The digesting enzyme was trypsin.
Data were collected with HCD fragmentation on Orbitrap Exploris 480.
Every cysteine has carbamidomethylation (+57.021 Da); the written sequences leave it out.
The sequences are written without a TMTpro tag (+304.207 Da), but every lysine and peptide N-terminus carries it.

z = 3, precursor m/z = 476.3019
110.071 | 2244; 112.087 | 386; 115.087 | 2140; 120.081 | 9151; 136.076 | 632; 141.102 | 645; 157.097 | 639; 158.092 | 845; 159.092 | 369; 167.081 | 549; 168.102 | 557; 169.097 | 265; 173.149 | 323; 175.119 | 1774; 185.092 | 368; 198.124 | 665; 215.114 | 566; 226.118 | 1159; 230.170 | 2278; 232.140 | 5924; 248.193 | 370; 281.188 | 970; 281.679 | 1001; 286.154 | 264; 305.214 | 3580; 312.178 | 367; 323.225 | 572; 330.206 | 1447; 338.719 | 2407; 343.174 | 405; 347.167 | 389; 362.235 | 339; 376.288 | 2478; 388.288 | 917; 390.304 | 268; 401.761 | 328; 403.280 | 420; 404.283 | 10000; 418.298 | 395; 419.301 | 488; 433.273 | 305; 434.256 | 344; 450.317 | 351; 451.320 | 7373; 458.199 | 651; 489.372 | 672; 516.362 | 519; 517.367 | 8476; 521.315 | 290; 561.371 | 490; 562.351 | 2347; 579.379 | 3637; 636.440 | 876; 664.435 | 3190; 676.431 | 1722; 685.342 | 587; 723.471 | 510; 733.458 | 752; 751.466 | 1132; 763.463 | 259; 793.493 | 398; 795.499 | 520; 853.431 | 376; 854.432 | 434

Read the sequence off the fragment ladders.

Neutral mass 1425.884 Da (precursor m/z 476.3019, 3+).

y ions read from the C-terminal end; the starting point is water plus a proton (19.018):
y1 451.320: +432.302 = K(+304.21)
y2 579.379: +128.059 = Q
y3 676.431: +97.052 = P
y4 763.463: +87.032 = S
The gap from the last y ion to the whole peptide (MH+) is 663.43, which corresponds to unidentified residues

Reading the b ions from the N-terminus, with a proton (1.007) as the start:
b1 404.283: +403.276 = V with the terminal +304.21
b2 517.367: +113.084 = L/I
b3 664.435: +147.068 = F
b4 751.466: +87.031 = S
Interval from the last b ion to the full peptide (MH+ less H2O): 657.41 = unidentified residues

The matched peptide is VIFSPQK, calculated mass 1425.884 Da. The masses do not tell L from I, so that choice is not read from the ladders.

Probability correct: 0.99
Fragment ions:
120.08	imm F
157.10	int. SP-CO
167.08	int. SP-H2O
185.09	int. SP
198.12	int. PQ-CO
226.12	int. PQ
281.68	y2-NH3++
305.21	cleaved tag
330.21	y3-NH3++
338.72	y3++
376.29	a1
404.28	b1
451.32	y1
489.37	a2
517.37	b2
561.37	y2-H2O
562.35	y2-NH3
579.38	y2
636.44	a3
664.44	b3
676.43	y3
723.47	a4
733.46	b4-H2O
751.47	b4
763.46	y4